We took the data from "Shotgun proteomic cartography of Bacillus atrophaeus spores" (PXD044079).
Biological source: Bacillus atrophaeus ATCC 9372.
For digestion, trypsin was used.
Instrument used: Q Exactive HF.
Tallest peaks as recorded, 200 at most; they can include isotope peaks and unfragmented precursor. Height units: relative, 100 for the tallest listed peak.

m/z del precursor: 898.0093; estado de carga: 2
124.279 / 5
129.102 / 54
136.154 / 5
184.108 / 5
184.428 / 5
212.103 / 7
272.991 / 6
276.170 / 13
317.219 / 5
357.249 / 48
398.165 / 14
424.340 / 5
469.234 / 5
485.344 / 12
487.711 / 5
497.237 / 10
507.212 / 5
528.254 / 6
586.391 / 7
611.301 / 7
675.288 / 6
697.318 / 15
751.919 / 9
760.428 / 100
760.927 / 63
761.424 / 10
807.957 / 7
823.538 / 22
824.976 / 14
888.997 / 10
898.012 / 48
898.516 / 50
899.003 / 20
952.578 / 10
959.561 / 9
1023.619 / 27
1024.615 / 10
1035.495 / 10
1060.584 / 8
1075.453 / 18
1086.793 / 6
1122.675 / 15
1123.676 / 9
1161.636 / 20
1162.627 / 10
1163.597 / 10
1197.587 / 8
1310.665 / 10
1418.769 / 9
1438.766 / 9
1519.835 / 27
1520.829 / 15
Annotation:
  129.102 y1-H2O
  184.108 int. PN-CO
  212.103 int. PN
  276.170 b2
  357.249 y3
  398.165 int. PNGE
  485.344 y4
  497.237 int. PNGEV
  751.919 y15-NH3 2+
  760.428 y15 2+
  760.927 y15 2+ isotope
  761.424 y15 2+ 2nd isotope
  823.538 y8
  888.997 p-H2O 2+
  898.012 p 2+
  898.516 p 2+ isotope
  952.578 y9
  1023.619 y10
  1024.615 y10 isotope
  1122.675 y11
  1123.676 y11 isotope
  1197.587 b12
  1310.665 b13
  1438.766 b14
  1519.835 y15
  1520.829 y15 isotope
Putative peptide: FKPNGEVAEGPAIKPLK, confident
Modified residues: none; Molecular formula: C83H135N21O23; Monoisotopic mass: 1794.0040 Da; Mass error: +0.0 ppm; Matched intensity: 73%; Bonds covered: 8 of 16; Protein match: Rieske [2Fe-2S] oxygenase (BATR1942_02845, A0ABM5LUR7); Species: Bacillus atrophaeus; Observed mass: 1794.004 Da
Probably mixed in: HGYAVM[+15.9949]QNGTPVGTVTTGTQSPTLKK, 3+, precursor 897.12. Ions: b5 528.254, y5 586.391, b6 675.288, b10 1075.453